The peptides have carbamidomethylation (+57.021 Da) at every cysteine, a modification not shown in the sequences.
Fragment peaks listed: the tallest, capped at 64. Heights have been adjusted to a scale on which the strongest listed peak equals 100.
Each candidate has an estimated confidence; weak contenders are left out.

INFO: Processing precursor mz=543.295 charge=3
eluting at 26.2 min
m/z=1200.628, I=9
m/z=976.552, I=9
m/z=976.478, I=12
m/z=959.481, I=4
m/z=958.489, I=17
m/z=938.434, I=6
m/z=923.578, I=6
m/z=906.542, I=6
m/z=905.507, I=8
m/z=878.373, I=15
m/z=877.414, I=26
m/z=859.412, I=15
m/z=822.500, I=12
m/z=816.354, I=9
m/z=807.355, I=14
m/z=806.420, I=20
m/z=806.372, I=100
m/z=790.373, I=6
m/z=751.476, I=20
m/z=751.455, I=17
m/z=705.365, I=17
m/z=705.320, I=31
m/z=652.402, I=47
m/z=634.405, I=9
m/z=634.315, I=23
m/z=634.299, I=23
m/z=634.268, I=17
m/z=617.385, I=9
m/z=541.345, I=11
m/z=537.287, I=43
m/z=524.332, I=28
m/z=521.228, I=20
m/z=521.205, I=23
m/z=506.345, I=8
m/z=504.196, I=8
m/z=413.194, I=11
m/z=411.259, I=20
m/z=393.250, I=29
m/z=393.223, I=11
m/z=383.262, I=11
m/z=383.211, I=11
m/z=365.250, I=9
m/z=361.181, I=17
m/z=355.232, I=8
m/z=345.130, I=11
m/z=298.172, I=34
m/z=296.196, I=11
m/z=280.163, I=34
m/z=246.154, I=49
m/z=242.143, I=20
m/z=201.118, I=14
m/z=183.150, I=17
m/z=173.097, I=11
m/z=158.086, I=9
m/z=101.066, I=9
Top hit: PISILQVATAICDAR (90%)
PTMs: only the fixed ones
Calculated monoisotopic mass: 1626.8763 Da
Explained intensity: 71%
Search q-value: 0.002
Neutral mass: 1626.863 Da
Residues the ladder does not order: P1-S3, A14-R15
What each peak is: 158.086 y1-NH3, 183.150 a2, 201.118 int. IS, 246.154 y2, 280.163 b3-H2O, 298.172 b3, 355.232 int. ILQ, 361.181 y3, 383.262 a4, 393.250 b4-H2O, 411.259 b4, 504.196 y4-NH3, 506.345 b5-H2O, 521.205 y4, 524.332 b5, 537.287 prec-H2O+++, 634.299 y5, 634.405 b6-H2O, 652.402 b6, 705.320 y6, 751.476 b7, 806.372 y7, 822.500 b8, 859.412 y8-H2O, 877.414 y8, 905.507 b9-H2O, 906.542 b9-NH3, 923.578 b9, 958.489 y9-H2O, 959.481 y9-NH3, 976.478 y9, 976.552 b10-H2O, 1200.628 y11-NH3

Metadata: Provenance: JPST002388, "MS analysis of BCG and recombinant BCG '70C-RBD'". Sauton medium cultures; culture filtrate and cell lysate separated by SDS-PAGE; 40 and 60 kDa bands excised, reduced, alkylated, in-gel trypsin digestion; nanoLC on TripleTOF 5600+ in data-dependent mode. Digestion was done with trypsin. Instrument | TripleTOF 5600.